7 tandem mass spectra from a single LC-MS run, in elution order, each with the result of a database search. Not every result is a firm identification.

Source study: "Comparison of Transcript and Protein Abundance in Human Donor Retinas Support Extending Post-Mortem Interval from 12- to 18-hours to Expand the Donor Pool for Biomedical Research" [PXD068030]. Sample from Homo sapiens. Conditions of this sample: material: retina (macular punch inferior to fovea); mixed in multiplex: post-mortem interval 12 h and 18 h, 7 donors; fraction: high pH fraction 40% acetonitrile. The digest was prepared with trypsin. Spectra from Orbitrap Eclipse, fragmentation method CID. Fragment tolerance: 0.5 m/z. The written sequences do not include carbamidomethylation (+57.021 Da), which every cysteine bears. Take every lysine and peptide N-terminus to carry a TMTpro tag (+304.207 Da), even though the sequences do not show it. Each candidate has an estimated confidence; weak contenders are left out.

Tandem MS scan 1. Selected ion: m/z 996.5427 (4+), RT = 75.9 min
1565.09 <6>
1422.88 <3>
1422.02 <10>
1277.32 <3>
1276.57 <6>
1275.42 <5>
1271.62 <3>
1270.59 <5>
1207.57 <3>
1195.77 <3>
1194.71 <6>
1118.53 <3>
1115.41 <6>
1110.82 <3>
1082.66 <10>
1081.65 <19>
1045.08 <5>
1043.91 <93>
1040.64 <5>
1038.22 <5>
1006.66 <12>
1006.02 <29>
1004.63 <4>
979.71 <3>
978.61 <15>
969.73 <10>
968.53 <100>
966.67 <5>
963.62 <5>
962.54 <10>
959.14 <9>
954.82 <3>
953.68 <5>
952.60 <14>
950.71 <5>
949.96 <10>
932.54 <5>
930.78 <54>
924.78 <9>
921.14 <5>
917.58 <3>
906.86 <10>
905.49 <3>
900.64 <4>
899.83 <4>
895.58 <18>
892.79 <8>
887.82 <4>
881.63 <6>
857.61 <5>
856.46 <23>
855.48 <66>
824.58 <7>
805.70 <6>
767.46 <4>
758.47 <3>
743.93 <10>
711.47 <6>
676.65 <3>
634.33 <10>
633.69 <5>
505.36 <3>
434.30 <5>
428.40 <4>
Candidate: IICILSHPIKN[+0.9840]TNDANSCQIIIPQNQVNR, probability 50%; or IICILSHPIKNTN[+0.9840]DANSCQIIIPQNQVNR, probability 25%; or IICILSHPIKNTNDAN[+0.9840]SCQIIIPQNQVNR, probability 10%
The site of the modification is ambiguous.
Fragment assignments, taking the likeliest candidate: 758.47 (y6), 855.48 (y7), 428.40 (y7 2+), 968.53 (y8), 1081.65 (y9), 1194.71 (y10), 1422.02 (y22 2+), 917.58 (b5), 1004.63 (b6), 676.65 (b9 2+), 892.79 (b10 2+), 949.96 (b11 2+), 1115.41 (b14 2+), 743.93 (b14 3+), 930.78 (b19 3+), 1006.02 (b21 3+), 1565.09 (b22 2+), 1043.91 (b22 3+), 962.54 (b20-H2O 3+ or b20-NH3 3+), 856.46 (y7 13C), 1082.66 (y9 13C), 1195.77 (y10 13C)

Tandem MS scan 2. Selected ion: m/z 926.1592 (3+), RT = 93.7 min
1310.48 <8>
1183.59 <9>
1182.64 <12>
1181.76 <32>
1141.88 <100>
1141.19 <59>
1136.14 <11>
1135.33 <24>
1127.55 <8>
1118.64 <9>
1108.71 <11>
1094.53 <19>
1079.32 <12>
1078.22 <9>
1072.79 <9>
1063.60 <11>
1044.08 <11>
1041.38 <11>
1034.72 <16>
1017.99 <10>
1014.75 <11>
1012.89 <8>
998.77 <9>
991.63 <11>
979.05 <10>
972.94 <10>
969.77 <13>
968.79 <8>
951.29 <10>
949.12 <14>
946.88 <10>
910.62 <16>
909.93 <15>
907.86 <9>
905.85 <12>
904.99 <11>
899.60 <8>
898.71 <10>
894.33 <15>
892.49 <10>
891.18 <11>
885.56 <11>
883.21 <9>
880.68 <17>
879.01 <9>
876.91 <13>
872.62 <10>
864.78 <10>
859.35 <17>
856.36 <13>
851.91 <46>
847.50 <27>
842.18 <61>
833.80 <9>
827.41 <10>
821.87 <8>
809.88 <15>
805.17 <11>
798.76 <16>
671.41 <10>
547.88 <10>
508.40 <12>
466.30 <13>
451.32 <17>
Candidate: FGLGNSPGFPLQYYPYYGK, probability 99%
Modified residues: only the fixed ones
Precursor mass error: +0.0 ppm
Bonds covered: 8 of 18
Fragment assignments: 451.32 (y1), 508.40 (y2), 671.41 (y3), 1094.53 (y6), 798.76 (y10 2+), 949.12 (y13 2+), 1078.22 (y16 2+), 880.68 (b6), 1034.72 (b8), 1181.76 (b9), 842.18 (b13 2+), 1182.64 (b9 13C)

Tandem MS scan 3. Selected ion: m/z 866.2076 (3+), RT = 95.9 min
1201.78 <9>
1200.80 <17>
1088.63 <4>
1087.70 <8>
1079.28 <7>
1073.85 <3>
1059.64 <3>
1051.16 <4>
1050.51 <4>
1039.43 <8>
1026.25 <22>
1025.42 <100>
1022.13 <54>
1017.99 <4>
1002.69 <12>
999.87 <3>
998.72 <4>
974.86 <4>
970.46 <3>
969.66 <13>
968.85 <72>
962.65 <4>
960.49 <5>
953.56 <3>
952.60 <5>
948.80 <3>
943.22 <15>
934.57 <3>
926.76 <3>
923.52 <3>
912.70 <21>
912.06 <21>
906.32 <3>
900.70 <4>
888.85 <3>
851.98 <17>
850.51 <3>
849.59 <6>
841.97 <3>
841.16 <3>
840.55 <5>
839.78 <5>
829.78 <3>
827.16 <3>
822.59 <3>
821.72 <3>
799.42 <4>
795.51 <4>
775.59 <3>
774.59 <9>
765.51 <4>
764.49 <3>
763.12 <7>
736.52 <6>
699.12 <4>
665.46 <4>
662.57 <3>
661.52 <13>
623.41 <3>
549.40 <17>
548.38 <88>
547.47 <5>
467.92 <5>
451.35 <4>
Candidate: GVTIAQGGVLPNIQAVLLPK, probability 90%
Modified residues: only the fixed ones
Precursor mass error: +1.4 ppm
Bonds covered: 6 of 19
Fragment assignments: 451.35 (y1), 548.38 (y2), 661.52 (y3), 774.59 (y4), 699.12 (y10 2+), 1087.70 (b9), 1200.80 (b10), 912.06 (b16 2+), 968.85 (b17 2+), 1025.42 (b18 2+), 549.40 (y2 13C), 662.57 (y3 13C), 775.59 (y4 13C), 1088.63 (b9 13C), 1201.78 (b10 13C)

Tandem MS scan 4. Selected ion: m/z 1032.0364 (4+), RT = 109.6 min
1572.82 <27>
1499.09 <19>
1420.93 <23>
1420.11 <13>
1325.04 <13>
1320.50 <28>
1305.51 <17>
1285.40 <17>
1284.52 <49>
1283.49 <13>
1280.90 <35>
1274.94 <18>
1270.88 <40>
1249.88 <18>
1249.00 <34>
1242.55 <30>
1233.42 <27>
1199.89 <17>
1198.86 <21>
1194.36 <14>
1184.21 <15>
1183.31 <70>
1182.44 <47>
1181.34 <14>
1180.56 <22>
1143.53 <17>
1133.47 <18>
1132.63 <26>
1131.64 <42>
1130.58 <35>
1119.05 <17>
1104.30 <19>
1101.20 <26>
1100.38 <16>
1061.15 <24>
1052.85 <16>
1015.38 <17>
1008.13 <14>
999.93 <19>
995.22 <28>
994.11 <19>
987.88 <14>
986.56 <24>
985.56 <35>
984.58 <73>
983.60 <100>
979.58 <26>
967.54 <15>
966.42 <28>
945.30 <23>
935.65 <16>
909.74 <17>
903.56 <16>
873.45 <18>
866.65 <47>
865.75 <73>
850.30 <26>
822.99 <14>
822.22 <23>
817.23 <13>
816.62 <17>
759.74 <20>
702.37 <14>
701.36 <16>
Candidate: LTTPTYGDLNHLVSATMSGVTTCLRFPGQLNADLR picked at isotope +1, probability 55%; or LTTPTYGDLN[+0.9840]HLVSATMSGVTTCLRFPGQLNADLR, probability 25%
The 1 Da shift has two readings: isotope or deamidation.
Fragment assignments, taking the likeliest candidate: 701.36 (y6), 983.60 (y9), 1130.58 (y10), 1119.05 (y20 2+), 865.75 (b13 2+), 995.22 (b16 2+), 1104.30 (b18 2+), 1182.44 (b20 2+), 1283.49 (b22 2+), 1420.11 (b24 2+), 984.58 (y9 13C)

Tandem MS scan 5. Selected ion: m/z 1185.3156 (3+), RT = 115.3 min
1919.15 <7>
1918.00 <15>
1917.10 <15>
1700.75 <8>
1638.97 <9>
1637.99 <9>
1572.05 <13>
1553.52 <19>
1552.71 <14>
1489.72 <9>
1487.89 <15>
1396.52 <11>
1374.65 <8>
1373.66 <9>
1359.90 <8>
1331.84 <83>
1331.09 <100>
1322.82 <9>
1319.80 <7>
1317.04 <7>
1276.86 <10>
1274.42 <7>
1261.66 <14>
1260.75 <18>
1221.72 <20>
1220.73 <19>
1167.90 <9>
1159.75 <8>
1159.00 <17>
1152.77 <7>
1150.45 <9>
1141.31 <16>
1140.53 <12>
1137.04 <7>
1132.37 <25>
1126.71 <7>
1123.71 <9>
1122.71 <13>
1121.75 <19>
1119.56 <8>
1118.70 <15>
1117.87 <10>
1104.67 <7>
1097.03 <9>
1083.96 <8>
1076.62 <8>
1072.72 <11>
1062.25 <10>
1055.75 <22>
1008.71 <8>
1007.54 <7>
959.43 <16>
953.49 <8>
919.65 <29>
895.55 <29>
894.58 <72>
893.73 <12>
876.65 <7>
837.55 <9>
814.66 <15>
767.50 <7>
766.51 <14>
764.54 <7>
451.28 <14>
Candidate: TISENLNLALNSASAIGCTVVNIGASDLK, probability 90%
Modified residues: only the fixed ones
Precursor mass error: -1.9 ppm
Bonds covered: 12 of 28
Fragment assignments: 451.28 (y1), 766.51 (y4), 837.55 (y5), 894.58 (y6), 1007.54 (y7), 1121.75 (y8), 1220.73 (y9), 1319.80 (y10), 1637.99 (y13), 1076.62 (b7), 1260.75 (b9), 1487.89 (b11), 1917.10 (b16), 1167.90 (b20 2+), 1274.42 (b22 2+), 1331.09 (b23 2+), 1552.71 (b28 2+), 1104.67 (y8-NH3), 893.73 (b15-H2O 2+), 767.50 (y4 13C), 895.55 (y6 13C), 1122.71 (y8 13C), 1261.66 (b9 13C), 1638.97 (y13 13C), 1918.00 (b16 13C)

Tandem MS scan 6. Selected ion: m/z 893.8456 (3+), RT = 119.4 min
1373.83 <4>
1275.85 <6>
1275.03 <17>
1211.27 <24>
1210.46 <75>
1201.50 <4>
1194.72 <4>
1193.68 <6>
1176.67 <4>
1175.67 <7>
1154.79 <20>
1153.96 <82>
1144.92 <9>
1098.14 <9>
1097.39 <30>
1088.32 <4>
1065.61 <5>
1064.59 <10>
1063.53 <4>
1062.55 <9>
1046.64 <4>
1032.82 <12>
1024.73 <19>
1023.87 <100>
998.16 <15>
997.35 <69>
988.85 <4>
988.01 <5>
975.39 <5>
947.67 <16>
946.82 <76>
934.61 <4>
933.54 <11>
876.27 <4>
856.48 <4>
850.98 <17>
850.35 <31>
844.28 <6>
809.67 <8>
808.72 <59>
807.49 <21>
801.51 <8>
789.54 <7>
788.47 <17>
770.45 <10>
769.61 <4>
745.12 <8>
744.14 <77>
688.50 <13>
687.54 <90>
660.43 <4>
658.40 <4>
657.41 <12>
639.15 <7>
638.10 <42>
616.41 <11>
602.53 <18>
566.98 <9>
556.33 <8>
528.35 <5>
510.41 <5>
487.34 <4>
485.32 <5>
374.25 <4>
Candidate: VGAGAPVYLAAVLEYLTAEILEL, probability 90%
Modified residues: only the fixed ones
Precursor mass error: +1.6 ppm
Bonds covered: 15 of 22
Fragment assignments: 374.25 (y3), 487.34 (y4), 616.41 (y5), 788.47 (y7), 1064.59 (y9), 1193.68 (y10), 660.43 (b5), 856.48 (b7), 566.98 (b9 2+), 602.53 (b10 2+), 638.10 (b11 2+), 1373.83 (b12), 744.14 (b13 2+), 808.72 (b14 2+), 946.82 (b16 2+), 997.35 (b17 2+), 1032.82 (b18 2+), 1097.39 (b19 2+), 1153.96 (b20 2+), 1210.46 (b21 2+), 1275.03 (b22 2+), 770.45 (y7-H2O), 1046.64 (y9-H2O), 1023.87 (b18-H2O 2+), 1088.32 (b19-H2O 2+), 1144.92 (b20-H2O 2+), 1201.50 (b21-H2O 2+), 687.54 (y6 or b12 2+), 789.54 (y7 13C), 1065.61 (y9 13C), 1194.72 (y10 13C)

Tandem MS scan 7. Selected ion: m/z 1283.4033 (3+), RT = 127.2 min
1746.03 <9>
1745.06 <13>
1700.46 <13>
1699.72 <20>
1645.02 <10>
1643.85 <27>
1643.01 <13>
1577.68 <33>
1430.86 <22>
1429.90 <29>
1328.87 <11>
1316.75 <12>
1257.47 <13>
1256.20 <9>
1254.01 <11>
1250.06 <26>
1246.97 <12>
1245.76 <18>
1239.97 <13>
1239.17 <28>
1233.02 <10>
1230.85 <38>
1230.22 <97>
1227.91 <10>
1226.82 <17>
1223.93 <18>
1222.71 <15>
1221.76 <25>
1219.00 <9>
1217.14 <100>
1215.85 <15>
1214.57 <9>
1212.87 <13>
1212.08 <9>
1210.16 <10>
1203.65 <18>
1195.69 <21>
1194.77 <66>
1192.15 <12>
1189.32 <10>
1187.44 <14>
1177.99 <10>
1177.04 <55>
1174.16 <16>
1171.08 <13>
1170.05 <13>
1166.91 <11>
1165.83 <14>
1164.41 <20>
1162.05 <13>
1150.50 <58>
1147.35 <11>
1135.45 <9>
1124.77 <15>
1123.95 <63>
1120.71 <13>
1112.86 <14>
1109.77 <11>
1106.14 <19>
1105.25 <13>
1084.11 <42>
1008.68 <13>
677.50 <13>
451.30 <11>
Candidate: no peptide assigned